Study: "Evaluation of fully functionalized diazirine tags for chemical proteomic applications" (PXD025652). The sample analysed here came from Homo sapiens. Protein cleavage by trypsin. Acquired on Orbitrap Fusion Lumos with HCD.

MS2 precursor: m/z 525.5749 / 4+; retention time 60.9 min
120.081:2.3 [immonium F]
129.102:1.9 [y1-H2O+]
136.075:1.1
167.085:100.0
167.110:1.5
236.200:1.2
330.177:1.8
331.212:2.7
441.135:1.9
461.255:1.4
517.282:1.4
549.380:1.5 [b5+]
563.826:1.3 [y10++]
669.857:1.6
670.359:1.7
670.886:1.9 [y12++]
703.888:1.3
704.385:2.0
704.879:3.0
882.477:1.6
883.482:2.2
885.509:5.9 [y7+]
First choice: KLPPLPLTLALGAFLNHRK (0.60)
Neutral mass: 2098.270 Da